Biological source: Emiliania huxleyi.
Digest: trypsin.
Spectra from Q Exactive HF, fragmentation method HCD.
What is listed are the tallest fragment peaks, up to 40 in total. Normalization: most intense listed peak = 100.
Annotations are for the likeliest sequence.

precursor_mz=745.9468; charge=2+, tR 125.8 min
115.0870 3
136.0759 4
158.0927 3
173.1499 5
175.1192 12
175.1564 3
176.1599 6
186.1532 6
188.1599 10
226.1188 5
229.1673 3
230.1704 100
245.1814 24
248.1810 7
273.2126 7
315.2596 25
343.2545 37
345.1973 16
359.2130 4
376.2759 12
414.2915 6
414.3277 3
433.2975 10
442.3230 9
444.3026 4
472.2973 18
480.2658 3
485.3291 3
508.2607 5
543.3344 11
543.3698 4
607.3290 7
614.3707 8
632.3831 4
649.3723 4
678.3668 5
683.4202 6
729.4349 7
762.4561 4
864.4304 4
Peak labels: 376.2759 -> y1, 433.2975 -> y2, 649.3723 -> y4, 762.4561 -> y5, 343.2545 -> b1, 442.3230 -> b2, 543.3698 -> b3, 729.4349 -> b5, 315.2596 -> a1, 414.3277 -> a2, 230.1704 -> intact tag
Proposed peptide: (+229.16)-LVTADLSEGK(+229.16) (confidence 99%)
PTMs: a TMT 6/10/11-plex tag on the N-terminus and a TMT 6/10/11-plex tag on K10
Formula: C60[13C]8H117N13[15N]2O21
Monoisotopic mass: 1489.8758 Da
Precursor error: +2.2 ppm
Bonds covered: 7 of 9
Organism: Emiliania huxleyi
Measured neutral mass: 1489.879 Da
Residues whose order the peaks leave open: A4-D5, S7-E8